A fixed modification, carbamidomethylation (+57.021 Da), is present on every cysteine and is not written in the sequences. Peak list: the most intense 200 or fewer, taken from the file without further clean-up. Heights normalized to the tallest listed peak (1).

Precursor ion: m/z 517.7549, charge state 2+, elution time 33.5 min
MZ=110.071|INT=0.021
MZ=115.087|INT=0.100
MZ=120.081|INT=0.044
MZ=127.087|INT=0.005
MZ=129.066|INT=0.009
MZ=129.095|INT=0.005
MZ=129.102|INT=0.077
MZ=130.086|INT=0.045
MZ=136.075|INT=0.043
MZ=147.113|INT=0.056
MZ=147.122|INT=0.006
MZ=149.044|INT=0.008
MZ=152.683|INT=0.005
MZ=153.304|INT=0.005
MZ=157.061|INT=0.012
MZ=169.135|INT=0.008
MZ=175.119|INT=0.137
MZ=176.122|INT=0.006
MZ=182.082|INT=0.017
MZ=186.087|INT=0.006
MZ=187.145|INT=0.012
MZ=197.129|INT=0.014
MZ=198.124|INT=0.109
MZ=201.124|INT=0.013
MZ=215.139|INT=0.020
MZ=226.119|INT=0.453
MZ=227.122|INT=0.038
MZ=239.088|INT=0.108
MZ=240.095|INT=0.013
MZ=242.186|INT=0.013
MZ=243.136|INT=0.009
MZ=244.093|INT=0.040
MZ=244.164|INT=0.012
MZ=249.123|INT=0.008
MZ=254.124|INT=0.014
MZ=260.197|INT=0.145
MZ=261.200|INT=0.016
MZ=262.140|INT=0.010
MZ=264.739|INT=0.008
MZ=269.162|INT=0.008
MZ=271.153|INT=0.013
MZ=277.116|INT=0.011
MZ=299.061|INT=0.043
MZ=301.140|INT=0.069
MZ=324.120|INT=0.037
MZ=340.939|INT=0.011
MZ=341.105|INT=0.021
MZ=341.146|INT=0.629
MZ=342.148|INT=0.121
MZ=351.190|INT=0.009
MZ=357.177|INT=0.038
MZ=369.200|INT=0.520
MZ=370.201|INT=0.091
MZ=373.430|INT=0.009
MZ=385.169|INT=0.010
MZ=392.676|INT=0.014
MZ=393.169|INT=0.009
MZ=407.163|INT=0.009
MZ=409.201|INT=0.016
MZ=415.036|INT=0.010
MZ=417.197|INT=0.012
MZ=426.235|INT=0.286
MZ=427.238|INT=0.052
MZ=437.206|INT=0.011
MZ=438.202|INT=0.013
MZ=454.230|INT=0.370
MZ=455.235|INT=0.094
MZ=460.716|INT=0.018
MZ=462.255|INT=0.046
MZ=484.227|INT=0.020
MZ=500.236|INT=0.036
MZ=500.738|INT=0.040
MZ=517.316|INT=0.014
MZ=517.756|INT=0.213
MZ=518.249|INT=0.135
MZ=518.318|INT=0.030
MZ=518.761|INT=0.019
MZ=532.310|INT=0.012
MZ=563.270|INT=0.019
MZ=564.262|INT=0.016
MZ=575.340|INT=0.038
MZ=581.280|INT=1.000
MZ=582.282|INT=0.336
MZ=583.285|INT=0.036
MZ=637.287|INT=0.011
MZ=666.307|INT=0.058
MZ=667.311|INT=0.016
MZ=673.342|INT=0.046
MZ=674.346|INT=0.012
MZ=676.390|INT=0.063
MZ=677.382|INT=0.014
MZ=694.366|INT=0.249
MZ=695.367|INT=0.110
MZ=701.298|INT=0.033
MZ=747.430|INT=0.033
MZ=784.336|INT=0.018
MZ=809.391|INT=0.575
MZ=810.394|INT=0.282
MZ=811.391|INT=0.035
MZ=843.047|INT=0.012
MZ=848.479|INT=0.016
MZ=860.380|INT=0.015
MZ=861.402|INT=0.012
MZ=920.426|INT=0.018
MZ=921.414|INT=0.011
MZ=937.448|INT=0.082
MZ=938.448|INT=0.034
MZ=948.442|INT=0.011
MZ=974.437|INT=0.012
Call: PQDIPDGHR (prob. 0.99)
Modified residues: none
Elemental formula: C43H67N15O15
Bond coverage: 7 of 8
Measured neutral mass: 1033.495 Da
Marked peaks: y1 at 175.12, y3 at 369.20, y4 at 484.23, y5 at 581.28, y6 at 694.37, y7 at 809.39, y8 at 937.45, b2 at 226.12, b3 at 341.15, b4 at 454.23, b6 at 666.31, y3-H2O at 351.19, y5-H2O at 563.27, y8-NH3 at 920.43, y8-NH3^2 at 460.72, b3-NH3 at 324.12, b4-NH3 at 437.21, a2 at 198.12, a4 at 426.24, precursor^2 at 517.76, QD internal at 244.09, QDI internal at 357.18, Imm-H at 110.07, y1 13C at 176.12, b2 13C at 227.12, b3 13C at 342.15, y3 13C at 370.20, a4 13C at 427.24, b4 13C at 455.24, y5 13C at 582.28, y5 13C2 at 583.29, b6 13C at 667.31, y6 13C at 695.37, y7 13C at 810.39, y7 13C2 at 811.39, y8 13C at 938.45

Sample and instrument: This one is from Homo sapiens. Tandem mass spectra were obtained by HCD.